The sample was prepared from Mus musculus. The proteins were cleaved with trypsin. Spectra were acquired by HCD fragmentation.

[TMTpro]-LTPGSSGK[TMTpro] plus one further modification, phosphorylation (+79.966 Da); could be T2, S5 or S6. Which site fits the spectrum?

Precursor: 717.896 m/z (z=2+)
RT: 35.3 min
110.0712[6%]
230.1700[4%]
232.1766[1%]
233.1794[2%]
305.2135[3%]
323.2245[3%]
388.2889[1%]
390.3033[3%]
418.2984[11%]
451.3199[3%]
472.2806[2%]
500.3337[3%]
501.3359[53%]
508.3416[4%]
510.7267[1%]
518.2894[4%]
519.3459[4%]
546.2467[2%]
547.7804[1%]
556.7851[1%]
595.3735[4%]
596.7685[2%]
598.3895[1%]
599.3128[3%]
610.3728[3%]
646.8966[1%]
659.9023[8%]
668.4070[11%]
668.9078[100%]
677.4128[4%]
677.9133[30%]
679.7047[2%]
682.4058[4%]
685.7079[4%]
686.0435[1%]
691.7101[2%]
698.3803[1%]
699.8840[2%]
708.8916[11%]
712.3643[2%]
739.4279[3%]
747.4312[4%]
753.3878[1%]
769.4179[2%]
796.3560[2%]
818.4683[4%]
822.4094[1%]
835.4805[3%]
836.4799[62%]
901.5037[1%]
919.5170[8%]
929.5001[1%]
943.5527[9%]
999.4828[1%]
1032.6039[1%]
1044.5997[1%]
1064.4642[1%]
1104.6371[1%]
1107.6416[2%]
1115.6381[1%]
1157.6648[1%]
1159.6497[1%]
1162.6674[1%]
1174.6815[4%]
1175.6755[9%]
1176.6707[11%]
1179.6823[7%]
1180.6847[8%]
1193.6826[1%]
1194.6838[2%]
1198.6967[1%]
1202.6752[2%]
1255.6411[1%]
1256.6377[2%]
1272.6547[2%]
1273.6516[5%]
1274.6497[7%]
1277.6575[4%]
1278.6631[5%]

There is a fit between b2 at 599.3128, y4 at 682.4058 and y6 at 836.4799 and T2, and none between b2 at 599.3128, y4 at 682.4058 and y6 at 836.4799 and S5. Putting the modification on T2 matches y3 at 595.3735, y4 at 682.4058 and y6 at 836.4799; putting it on S6 does not. Assigned site T2: [TMTpro]-LT[Phospho]PGSSGK[TMTpro].

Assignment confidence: confident
Explained peaks: intact tag 305.2135; a1 390.3033; b1 418.2984; y1 451.3199; b2-H3PO4 501.3359; y2 508.3416; y3 595.3735; b3-H3PO4 598.3895; b2 599.3128; parent-H3PO4++ 668.9078; y4 682.4058; parent-H2O++ 708.8916; y5 739.4279; b4 753.3878; y6-H2O 818.4683; b5-H2O 822.4094; y6 836.4799; y7-H3PO4 919.5170; y7-H2O 999.4828